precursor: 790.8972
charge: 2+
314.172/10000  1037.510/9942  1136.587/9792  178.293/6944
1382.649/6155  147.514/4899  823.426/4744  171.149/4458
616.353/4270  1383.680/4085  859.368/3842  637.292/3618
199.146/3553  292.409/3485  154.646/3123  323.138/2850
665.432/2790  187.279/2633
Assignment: VVDMVDVTEDFLAK (90%)
Mods: none; Molecular formula: C70H113N15O24S; Calculated mass: 1579.7804 Da; Share of listed intensity explained: 53%; Bond coverage: 5 of 13; Source protein: N-terminal Xaa-Pro-Lys N-methyltransferase 1 (Ntmt1, Q8R2U4); Taxon: Mus musculus; Residues whose order the peaks leave open: D6-V7, T8-K14
Peaks accounted for: 823.426: y7, 1037.510: y9, 1136.587: y10, 1382.649: y12, 199.146: b2, 314.172: b3, 171.149: a2

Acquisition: Sample source (organism): Mus musculus. Digestion: trypsin. Which instrument? Orbitrap Fusion Lumos. Processing: isotope clusters collapsed and converted to charge 1; other peaks left as measured.